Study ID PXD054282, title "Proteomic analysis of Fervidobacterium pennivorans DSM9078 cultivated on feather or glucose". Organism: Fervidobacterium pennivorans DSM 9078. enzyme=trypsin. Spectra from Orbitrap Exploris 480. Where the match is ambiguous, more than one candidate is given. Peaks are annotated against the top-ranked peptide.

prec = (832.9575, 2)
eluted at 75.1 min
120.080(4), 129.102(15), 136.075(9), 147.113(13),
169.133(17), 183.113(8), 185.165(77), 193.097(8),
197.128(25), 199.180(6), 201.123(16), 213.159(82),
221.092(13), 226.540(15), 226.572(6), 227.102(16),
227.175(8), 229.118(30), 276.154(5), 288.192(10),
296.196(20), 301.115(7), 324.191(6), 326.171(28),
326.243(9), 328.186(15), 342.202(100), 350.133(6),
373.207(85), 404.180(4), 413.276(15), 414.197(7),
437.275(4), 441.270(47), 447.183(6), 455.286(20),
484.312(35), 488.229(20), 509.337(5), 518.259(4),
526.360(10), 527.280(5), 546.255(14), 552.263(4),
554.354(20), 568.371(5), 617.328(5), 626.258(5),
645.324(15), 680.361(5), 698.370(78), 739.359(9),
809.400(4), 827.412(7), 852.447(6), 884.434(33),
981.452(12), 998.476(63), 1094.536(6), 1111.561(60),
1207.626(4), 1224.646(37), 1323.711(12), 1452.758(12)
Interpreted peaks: 147.11 (y1 +K) | 276.15 (y2 +E) | 373.21 (y3 +P) | 488.23 (y4 +D) | 698.37 (y6 +PI) | 827.41 (y7 +E) | 884.43 (y8 +G) | 998.48 (y9 +N) | 1111.56 (y10 +I) | 1224.65 (y11 +L) | 1323.71 (y12 +V) | 1452.76 (y13 +E) | 213.16 (b2 +LV) | 342.20 (b3 +E) | 441.27 (b4 +V) | 554.35 (b5 +L) | 129.10 (y1-H2O) | 680.36 (y6-H2O) | 809.40 (y7-H2O) | 981.45 (y9-NH3) | 1094.54 (y10-NH3) | 1207.63 (y11-NH3) | 324.19 (b3-H2O) | 185.17 (a2) | 413.28 (a4) | 526.36 (a5) | 199.18 (int. LI-CO) | 201.12 (int. VE-CO) | 227.10 (int. EP) | 227.18 (int. LI) | 229.12 (int. VE) | 301.12 (int. NGE) | 326.17 (int. PID) | 326.24 (int. VLI) | 328.19 (int. VEV) | 414.20 (int. INGE) | 455.29 (int. EVLI) | 552.26 (int. PIDPE)
Matches:
1. LVEVLINGEPIDPEK, probability 0.99
Modified residues: none; Formula: C75H125N17O25; Theoretical neutral mass: 1663.9033 Da; Error: -1.7 ppm; Backbone bonds with an ion: 12 of 14; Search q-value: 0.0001; Protein: 5'-nucleotidase/2',3'-cyclic phosphodiesterase-like hydrolase (Ferpe_0915, H9UBY3); Location: 434-448; Observed mass: 1663.900 Da; Order taken from the database: L1-V2, P10-I11